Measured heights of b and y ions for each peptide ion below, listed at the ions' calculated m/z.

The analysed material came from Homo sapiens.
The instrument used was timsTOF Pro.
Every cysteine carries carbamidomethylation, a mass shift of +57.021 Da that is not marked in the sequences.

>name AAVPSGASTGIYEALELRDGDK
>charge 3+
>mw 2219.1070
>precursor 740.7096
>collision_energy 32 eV
#mass/charge	rel_int	label
242.150	473	b3
319.161	195	y3
434.188	164	y4
508.772	192	y9++
554.293	126	b7
573.293	253	y10++
590.289	159	y5
654.825	526	y11++
703.373	154	y6
739.878	200	y13++
742.373	319	b9
832.416	53	y7
833.918	139	y15++
869.436	175	y16++
897.947	228	y17++
941.463	402	y18++
945.500	195	y8
989.989	999	y19++
1016.537	172	y9
1039.524	218	y20++
1075.542	25	b12
1145.580	25	y10
1308.643	139	y11
1421.727	78	y12
//

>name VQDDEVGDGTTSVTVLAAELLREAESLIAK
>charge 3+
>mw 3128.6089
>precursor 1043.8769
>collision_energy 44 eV
#mass/charge	rel_int	label
587.231	421	b5
686.299	999	b6
858.348	408	b8
1016.417	131	b10
1222.666	506	y24++
//

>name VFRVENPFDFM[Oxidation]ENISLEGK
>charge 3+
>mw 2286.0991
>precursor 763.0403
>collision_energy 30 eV
#mass/charge	rel_int	label
373.203	999	b6++
403.245	357	b3
421.730	908	b7++
446.261	896	y4
495.264	811	b8++
518.753	720	y9++
533.293	236	y5
552.777	993	b9++
592.287	690	y10++
626.311	363	b10++
631.356	375	b5
646.377	497	y6
649.800	375	y11++
699.829	612	b11++
745.399	357	b6
760.420	442	y7
764.350	599	b12++
771.861	509	y13++
821.372	745	b13++
828.882	509	y14++
889.463	484	y8
942.938	442	y16++
977.972	739	b16++
989.520	291	b8
1036.498	569	y9
1042.493	509	b17++
1104.547	424	b9
1183.566	327	y10
1251.616	230	b10
1298.593	230	y11
//

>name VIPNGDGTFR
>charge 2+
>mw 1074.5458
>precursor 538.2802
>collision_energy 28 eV
#mass/charge	rel_int	label
322.187	420	y2
480.257	388	y4
595.283	214	y5
652.305	442	y6
653.325	146	b7
766.348	260	y7
863.401	999	y8
//

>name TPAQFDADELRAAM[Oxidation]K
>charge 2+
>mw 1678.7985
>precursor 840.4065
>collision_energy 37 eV
#mass/charge	rel_int	label
545.272	999	b5
705.408	452	y6
834.450	420	y7
1020.514	452	y9
1135.541	71	y10
1282.610	745	y11
1386.665	936	b13
//

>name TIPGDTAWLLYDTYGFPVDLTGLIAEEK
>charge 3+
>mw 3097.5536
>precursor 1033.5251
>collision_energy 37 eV
#mass/charge	rel_int	label
405.198	72	y3
476.235	970	y4
642.856	999	y12++
656.325	833	b7
716.390	673	y13++
759.425	478	y7
826.432	362	y15++
860.472	246	y8
876.956	521	y16++
934.470	709	y17++
955.488	622	b9
1068.572	666	b10
1072.544	876	y19++
1088.583	304	y10
1187.652	391	y11
1284.705	760	y12
//